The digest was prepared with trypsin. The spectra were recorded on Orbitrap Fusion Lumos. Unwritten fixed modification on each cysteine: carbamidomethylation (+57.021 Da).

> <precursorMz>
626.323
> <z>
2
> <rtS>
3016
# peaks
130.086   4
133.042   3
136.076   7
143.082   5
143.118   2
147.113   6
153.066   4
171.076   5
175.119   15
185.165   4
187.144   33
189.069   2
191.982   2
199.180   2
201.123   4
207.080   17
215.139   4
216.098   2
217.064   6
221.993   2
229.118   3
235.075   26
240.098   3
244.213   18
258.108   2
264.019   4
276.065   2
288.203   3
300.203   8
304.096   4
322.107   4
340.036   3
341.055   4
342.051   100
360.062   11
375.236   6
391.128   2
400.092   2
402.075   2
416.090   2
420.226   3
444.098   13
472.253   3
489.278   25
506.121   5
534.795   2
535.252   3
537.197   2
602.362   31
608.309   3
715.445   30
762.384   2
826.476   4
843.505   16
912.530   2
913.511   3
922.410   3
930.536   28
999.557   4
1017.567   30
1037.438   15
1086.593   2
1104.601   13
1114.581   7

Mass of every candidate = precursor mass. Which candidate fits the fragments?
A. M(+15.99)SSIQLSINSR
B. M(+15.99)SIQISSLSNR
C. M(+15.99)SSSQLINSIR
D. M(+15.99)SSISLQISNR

(C)

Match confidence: high
Peak labels: 175.12 y1 +R, 288.20 y2 +I, 375.24 y3 +S, 489.28 y4 +N, 602.36 y5 +I, 715.45 y6 +L, 843.51 y7 +Q, 930.54 y8 +S, 1017.57 y9 +S, 1104.60 y10 +S, 235.08 b2 +M(+15.99)S, 322.11 b3 +S, 537.20 b5 +SQ, 472.25 y4-NH3, 826.48 y7-NH3, 912.53 y8-H2O, 913.51 y8-NH3, 999.56 y9-H2O, 1086.59 y10-H2O, 171.08 b2-CH4SO, 217.06 b2-H2O, 258.11 b3-CH4SO, 304.10 b3-H2O, 391.13 b4-H2O, 207.08 a2, 201.12 int(SI), 216.10 int(SQ)